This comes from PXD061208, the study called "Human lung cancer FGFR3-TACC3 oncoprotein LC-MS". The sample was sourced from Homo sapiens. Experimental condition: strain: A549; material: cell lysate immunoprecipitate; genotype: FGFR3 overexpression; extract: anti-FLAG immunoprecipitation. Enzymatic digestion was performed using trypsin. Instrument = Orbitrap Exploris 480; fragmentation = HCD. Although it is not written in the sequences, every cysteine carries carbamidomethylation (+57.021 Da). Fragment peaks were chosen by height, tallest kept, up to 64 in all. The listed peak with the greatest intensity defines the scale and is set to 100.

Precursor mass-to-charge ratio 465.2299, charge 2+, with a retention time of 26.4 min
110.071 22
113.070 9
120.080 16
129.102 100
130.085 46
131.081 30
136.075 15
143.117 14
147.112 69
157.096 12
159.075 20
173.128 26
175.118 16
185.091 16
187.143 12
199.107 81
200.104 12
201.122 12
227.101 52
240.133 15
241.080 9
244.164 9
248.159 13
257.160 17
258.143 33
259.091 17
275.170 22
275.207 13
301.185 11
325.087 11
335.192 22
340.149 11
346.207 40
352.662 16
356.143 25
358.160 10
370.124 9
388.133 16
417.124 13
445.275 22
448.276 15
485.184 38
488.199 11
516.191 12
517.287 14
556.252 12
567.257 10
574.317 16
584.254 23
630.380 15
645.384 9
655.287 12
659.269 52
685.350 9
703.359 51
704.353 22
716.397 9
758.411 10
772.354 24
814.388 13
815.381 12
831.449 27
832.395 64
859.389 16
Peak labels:
147.112 y1 +K
275.170 y2 +Q
346.207 y3 +A
445.275 y4 +V
574.317 y5 +E
703.359 y6 +E
832.395 y7 +E
227.101 b2 +PE
356.143 b3 +E
485.184 b4 +E
584.254 b5 +V
655.287 b6 +A
129.102 y1-H2O
130.085 y1-NH3
257.160 y2-H2O
258.143 y2-NH3
685.350 y6-H2O
814.388 y7-H2O
815.381 y7-NH3
199.107 a2
241.080 int(EE-H2O)
259.091 int(EE)
340.149 int(EEV-H2O)
358.160 int(EEV)
370.124 int(EEE-H2O)
388.133 int(EEE)
Proposed peptide: PEEEVAQK
Reliability: near certain
Modifications: none
Formula: C39H64N10O16
Precursor mass error: -5.3 ppm
Intensity explained: 57%
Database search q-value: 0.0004
Observed mass: 928.445 Da